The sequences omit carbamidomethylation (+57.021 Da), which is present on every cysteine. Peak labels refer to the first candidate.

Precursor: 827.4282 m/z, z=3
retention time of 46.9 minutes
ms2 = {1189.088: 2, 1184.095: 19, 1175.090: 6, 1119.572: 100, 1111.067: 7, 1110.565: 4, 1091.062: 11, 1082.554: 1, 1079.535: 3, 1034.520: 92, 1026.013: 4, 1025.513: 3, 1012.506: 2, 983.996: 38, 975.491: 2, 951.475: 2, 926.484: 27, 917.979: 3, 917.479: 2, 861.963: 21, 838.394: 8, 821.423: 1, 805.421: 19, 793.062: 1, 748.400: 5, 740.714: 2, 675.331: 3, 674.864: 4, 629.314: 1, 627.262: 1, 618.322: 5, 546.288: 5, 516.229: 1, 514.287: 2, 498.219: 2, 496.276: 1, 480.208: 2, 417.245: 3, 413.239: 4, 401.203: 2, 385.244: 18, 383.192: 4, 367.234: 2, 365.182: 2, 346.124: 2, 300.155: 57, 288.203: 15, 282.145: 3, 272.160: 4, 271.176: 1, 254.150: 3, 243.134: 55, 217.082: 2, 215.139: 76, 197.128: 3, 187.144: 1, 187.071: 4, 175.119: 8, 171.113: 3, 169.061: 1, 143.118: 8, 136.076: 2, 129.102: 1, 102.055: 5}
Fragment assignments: 175.119 (y1) | 288.203 (y2) | 417.245 (y3) | 546.288 (y4) | 675.331 (y5) | 838.394 (y6) | 951.475 (y7) | 1079.535 (y8) | 618.322 (y9^2) | 674.864 (y10^2) | 748.400 (y11^2) | 805.421 (y12^2) | 861.963 (y13^2) | 926.484 (y14^2) | 983.996 (y15^2) | 1034.520 (y16^2) | 1091.062 (y17^2) | 1119.572 (y18^2) | 1184.095 (y19^2) | 243.134 (b2) | 300.155 (b3) | 413.239 (b4) | 514.287 (b5) | 629.314 (b6) | 271.176 (y2-17) | 917.479 (y14-18^2) | 975.491 (y15-17^2) | 1025.513 (y16-18^2) | 1026.013 (y16-17^2) | 1082.554 (y17-17^2) | 1110.565 (y18-18^2) | 1111.067 (y18-17^2) | 1175.090 (y19-18^2) | 282.145 (b3-18) | 496.276 (b5-18) | 215.139 (a2) | 272.160 (a3) | 385.244 (a4) | 821.423 (p-18^3) | 143.118 (internal-GL-28) | 169.061 (internal-EG-18) | 171.113 (internal-GL) | 187.071 (internal-EG) | 217.082 (internal-TD) | 346.124 (internal-TDE) | 401.203 (internal-EGLT) | 102.055 (imm E) | 136.076 (imm Y) | 917.979 (y14-18^2 M+1)
Ranked matches: {"LEGLTDEINFLRQLYEEEIR": "99%"}
PTMs: none; Formula: C110H174N28O37; Precursor error: +1.3 ppm; Explained intensity: 96%; Bond coverage: 19 of 19; Protein match: Keratin, type II cytoskeletal 8 (KRT8, P05787); Position in protein: 214-233; Taxon: Homo sapiens; Measured neutral mass: 2479.263 Da; Order taken from the database: none

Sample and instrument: Sample species: Homo sapiens. The sample: clinical group: histologically normal; time: fetal; material: ovary; extract: basic reversed-phase peptide fractionation; method: basic reversed-phase fractionation, LTQ Orbitrap Velos; fraction: 15. The protein sample was treated with trypsin for digestion. Fragmentation by HCD.